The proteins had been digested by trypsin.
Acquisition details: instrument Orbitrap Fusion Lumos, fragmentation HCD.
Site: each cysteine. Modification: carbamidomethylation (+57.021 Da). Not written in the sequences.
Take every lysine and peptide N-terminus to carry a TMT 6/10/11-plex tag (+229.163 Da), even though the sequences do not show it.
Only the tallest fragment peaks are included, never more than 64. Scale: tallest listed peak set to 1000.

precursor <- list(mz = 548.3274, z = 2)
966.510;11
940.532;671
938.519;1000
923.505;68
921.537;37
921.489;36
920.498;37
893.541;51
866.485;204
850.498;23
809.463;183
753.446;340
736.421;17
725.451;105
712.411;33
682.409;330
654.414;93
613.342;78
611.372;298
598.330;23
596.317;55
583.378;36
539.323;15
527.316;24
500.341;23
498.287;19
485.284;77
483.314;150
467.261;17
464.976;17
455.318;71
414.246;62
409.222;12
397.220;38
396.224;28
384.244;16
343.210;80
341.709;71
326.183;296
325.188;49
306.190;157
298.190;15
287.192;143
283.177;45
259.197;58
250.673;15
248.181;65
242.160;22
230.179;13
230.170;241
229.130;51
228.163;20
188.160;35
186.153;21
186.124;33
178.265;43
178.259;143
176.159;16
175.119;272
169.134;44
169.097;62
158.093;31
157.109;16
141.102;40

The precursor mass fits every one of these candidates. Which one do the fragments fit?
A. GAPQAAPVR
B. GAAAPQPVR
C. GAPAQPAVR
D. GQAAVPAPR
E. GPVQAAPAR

The answer is E, GPVQAAPAR.

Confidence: near certain
Fragment ions:
141.102 → AP-CO internal
157.109 → y1-H2O
158.093 → y1-NH3
169.097 → AP internal
175.119 → y1
229.130 → y2-NH3
230.170 → intact tag
259.197 → a1
287.192 → b1
325.188 → PVQ internal
326.183 → y3-NH3
343.210 → y3
384.244 → b2
396.224 → PVQA internal
397.220 → y4-NH3
414.246 → y4
455.318 → a3
467.261 → PVQAA internal
483.314 → b3
485.284 → y5
539.323 → prec-H2O++
583.378 → a4
596.317 → y6-NH3
611.372 → b4
613.342 → y6
654.414 → a5
682.409 → b5
712.411 → y7
725.451 → a6
736.421 → b6-NH3
753.446 → b6
809.463 → y8
850.498 → b7
893.541 → a8
921.537 → b8